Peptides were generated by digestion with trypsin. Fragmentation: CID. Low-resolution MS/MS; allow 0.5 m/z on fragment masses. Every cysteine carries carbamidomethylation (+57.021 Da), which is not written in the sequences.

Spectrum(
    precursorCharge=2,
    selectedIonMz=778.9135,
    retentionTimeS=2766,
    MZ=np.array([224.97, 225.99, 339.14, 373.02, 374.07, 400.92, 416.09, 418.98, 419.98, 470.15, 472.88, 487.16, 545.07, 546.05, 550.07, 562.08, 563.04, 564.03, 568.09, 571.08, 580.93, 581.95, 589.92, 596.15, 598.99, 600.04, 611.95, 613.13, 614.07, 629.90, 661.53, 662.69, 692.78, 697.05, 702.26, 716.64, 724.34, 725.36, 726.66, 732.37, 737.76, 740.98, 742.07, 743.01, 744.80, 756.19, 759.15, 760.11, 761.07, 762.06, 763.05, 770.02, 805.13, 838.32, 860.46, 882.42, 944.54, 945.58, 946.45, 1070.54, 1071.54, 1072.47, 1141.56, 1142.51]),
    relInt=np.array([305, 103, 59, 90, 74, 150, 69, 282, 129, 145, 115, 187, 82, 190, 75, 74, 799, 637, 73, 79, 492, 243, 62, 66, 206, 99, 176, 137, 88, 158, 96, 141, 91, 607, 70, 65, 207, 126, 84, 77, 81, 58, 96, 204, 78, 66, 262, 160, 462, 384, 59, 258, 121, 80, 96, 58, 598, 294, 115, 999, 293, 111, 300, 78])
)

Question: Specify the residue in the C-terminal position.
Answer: R, arginine.

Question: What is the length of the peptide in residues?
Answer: The peptide has 15 residues.

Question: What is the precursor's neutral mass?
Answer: With 1.00728 as the proton mass, (m/z − 1.00728) × 2 = 1555.812 Da.

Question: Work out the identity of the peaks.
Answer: 702.26 y6, 860.46 y8, 1070.54 y10, 1141.56 y11, 416.09 b4, 487.16 b5, 470.15 b5-NH3, 838.32 b9-NH3, 770.02 prec-H2O^2, 1071.54 y10 iso1, 1142.51 y11 iso1

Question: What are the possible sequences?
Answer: MGNIAPLTGTQGQIR [high, 99%]

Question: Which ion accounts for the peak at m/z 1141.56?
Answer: The peak at m/z 1141.56 comes from y11, that is, the last 11 residues (APLTGTQGQIR), charge 1+.